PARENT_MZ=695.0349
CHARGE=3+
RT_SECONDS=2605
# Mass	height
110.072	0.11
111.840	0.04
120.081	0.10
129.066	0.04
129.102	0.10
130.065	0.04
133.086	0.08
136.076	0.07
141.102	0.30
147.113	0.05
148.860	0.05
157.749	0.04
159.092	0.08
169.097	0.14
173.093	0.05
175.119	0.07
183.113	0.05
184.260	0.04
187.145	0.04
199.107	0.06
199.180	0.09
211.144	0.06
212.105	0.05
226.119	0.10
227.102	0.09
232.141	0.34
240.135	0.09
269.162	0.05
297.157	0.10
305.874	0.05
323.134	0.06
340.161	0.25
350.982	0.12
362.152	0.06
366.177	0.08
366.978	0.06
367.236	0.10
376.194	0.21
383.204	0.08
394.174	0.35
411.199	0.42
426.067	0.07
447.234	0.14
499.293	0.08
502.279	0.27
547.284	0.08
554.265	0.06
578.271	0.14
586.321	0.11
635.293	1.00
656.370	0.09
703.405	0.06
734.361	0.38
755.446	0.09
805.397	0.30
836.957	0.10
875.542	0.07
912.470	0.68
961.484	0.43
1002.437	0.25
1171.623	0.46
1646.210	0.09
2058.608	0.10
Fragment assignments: 110.072 [immonium H], 129.066 [internal AG], 141.102 [a2+], 169.097 [b2+], 175.119 [y1+], 211.144 [internal PL], 212.105 [internal NP], 226.119 [internal PAG], 232.141 [y2+], 240.135 [b3+], 269.162 [a4+], 297.157 [b4+], 340.161 [internal PAGN], 366.177 [internal NPGP], 367.236 [internal PLGV], 376.194 [y4+], 383.204 [a5+], 394.174 [b5-NH3+], 411.199 [b5+], 447.234 [y5+], 502.279 [internal PGPLH], 578.271 [y6+], 586.321 [y13++], 635.293 [y7+], 734.361 [y8+], 805.397 [y9+], 836.957 [y18++], 912.470 [b10+], 961.484 [y11+], 1171.623 [y13+]
Call: APAGNPGPLHPLGVAVGMAGSGR [0.99]
PTMs: none
Calculated mass: 2082.0793 Da
Intensity explained: 74%
Backbone bonds with an ion: 14 of 22
Precursor neutral mass: 2082.083 Da
Stretches of unproven order: A1-P2, P6-H10, P11-L12, G13-V14, G20-S21

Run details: Origin (species): Homo sapiens. Fragmented by HCD.